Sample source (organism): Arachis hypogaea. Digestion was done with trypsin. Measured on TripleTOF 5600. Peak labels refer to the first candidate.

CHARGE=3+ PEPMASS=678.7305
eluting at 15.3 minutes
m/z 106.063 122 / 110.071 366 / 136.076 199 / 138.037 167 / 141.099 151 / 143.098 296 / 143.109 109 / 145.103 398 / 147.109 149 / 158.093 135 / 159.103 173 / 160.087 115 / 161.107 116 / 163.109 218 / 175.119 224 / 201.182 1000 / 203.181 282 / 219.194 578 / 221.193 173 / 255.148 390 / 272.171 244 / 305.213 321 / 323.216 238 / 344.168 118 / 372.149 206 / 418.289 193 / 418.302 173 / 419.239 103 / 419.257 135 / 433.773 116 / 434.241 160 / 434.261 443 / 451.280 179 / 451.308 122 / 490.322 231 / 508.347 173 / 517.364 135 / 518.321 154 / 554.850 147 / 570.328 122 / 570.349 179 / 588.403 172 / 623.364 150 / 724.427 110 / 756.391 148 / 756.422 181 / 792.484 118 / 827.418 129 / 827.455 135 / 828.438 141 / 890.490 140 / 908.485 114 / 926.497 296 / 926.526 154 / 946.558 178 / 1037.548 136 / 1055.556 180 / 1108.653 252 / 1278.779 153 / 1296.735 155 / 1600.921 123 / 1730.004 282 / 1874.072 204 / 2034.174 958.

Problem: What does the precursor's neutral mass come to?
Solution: In daltons, 2033.170, from (m/z − 1.00728) × 3.

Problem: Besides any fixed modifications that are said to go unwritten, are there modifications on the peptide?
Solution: Yes. Modification list: an iTRAQ 8-plex tag on the N-terminus and an iTRAQ 8-plex tag on K2.

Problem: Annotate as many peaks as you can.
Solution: 175.119: y_1 +R | 272.171: y_2 +P | 570.328: y_5 +NAL | 756.391: y_7 +GE | 827.418: y_8 +A | 926.497: y_9 +V | 1055.556: y_10 +E | 1600.921: y_12 +K[+304.2054]I | 434.261: b_1 +[+304.2054]-E | 433.773: b_2^2 +K[+304.2054] | 490.322: b_3^2 +I | 554.850: b_4^2 +E | 1278.779: b_6 +VA | 158.093: y_1-NH3 | 255.148: y_2-NH3 | 908.485: y_9-H2O | 1037.548: y_10-H2O | 724.427: b_8-NH3^2 | 2034.174: prec | 372.149: AGEN internal | 305.213: cleaved tag

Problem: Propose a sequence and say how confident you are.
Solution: [+304.2054]-EK[+304.2054]IEVAGENALPR
Confidence in the match: 0.99

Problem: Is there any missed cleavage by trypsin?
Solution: After K2; 1 in total.